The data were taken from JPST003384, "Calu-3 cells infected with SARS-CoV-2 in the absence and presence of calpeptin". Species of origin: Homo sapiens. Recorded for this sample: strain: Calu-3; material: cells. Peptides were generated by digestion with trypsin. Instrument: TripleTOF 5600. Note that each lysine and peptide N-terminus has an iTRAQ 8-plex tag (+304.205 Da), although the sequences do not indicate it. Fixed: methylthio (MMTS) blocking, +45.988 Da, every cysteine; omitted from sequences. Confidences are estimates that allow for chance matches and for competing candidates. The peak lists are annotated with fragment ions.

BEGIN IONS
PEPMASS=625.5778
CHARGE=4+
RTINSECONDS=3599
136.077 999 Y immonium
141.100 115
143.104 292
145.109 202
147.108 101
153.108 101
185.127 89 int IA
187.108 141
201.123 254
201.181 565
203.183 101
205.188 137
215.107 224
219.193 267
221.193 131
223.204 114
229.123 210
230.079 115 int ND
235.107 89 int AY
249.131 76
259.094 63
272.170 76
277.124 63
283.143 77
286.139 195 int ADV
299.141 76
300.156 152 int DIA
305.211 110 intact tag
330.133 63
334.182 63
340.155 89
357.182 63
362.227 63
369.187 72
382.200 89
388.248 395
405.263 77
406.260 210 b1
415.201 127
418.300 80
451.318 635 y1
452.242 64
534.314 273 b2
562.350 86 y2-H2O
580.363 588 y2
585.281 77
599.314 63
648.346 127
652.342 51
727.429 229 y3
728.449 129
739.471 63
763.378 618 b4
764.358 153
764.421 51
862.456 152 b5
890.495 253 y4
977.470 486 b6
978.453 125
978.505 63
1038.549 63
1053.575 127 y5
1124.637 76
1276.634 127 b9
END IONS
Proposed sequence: TQNDVDIADVAYYFEK
ID confidence: high
Could also be: none found
Modifications: only the fixed ones | Monoisotopic mass: 2498.2790 Da | Precursor error: +1.2 ppm | Matched intensity: 49% | Backbone bonds with an ion: 11 of 15 | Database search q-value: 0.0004 | Protein: Epithelial cell adhesion molecule (EPCAM, P16422)